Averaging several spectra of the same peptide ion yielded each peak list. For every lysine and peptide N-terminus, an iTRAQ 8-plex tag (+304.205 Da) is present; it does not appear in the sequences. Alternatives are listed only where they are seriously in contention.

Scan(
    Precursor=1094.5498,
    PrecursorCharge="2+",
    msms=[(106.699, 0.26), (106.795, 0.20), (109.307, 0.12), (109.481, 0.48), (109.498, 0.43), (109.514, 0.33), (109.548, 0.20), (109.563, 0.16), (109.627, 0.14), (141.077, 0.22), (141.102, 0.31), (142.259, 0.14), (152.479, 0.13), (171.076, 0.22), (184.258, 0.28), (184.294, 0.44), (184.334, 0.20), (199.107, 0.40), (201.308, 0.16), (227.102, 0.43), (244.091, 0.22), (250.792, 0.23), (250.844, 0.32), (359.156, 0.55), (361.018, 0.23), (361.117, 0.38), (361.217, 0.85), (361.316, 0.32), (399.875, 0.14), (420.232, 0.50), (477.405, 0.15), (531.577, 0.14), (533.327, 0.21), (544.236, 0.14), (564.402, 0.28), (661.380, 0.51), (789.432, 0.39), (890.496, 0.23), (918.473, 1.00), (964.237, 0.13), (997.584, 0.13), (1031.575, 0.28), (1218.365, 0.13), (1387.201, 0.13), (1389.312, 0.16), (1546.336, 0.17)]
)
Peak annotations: 359.16 is y3 +PEN; 420.23 is b1 +D; 533.33 is b2 +L; 661.38 is b3 +Q; 789.43 is b4 +Q; 918.47 is b5 +E; 1031.58 is b6 +I; 244.09 is y2-H2O; 890.50 is a5
Candidates, best first:
  DLQQEIQEGEIEIPEN (prob. 90%)
Mods: only the fixed ones
Formula: C86[13C]7H150N23[15N]O36
Explained intensity: 30%
Protein match: Large ribosomal subunit protein uL11y (RPL12B, Q9LFH5)
Order not fixed by the main ion series: Q7-I13, P14-N16

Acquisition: The biological material was derived from Arabidopsis thaliana. Fragmented by HCD.